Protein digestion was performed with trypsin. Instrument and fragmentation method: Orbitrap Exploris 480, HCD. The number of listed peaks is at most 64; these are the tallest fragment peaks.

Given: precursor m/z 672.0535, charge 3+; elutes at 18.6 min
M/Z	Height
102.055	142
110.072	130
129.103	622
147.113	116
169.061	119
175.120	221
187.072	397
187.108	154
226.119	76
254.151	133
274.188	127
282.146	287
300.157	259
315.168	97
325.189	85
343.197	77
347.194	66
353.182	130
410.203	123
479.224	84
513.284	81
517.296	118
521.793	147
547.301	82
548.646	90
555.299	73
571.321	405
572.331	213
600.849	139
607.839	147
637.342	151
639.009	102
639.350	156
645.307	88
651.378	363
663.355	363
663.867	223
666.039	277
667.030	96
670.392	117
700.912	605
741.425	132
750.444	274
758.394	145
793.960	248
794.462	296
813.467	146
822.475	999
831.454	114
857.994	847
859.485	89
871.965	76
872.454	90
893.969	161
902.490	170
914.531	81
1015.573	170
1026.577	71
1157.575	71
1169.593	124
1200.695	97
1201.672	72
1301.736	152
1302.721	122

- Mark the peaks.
  147.11 (y1); 347.19 (y3); 517.30 (y5); 831.45 (y8); 902.49 (y9); 1015.57 (y10); 572.33 (y11^2+); 1200.70 (y12); 600.85 (y12^2+); 1301.74 (y13); 651.38 (y13^2+); 700.91 (y14^2+); 750.44 (y15^2+); 793.96 (y16^2+); 822.48 (y17^2+); 857.99 (y18^2+); 914.53 (y19^2+); 187.07 (b2); 300.16 (b3); 129.10 (y1-H2O); 741.43 (y15-H2O^2+); 813.47 (y17-H2O^2+); 169.06 (b2-H2O); 282.15 (b3-H2O); 353.18 (b4-H2O); 410.20 (b5-H2O); 102.06 (a1); 666.04 (p-H2O^3+); 187.11 (int SV); 315.17 (int AKD); 343.20 (int KDV); 794.46 (y16^2+ 13C)

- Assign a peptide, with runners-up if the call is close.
  EGLAGSVVTGKLAAKDVAAEK, probability 0.90

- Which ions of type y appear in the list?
  y1, y3, y5, y8, y9, y10, y11, y12, y13, y14, y15, y16, y17, y18 and y19.

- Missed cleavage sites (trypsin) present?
  The sequence shows 2: after K11 and K15.

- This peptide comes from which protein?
  3-isopropylmalate dehydratase (DEACI_0558, A0A8S0XX40), residues 680 to 700.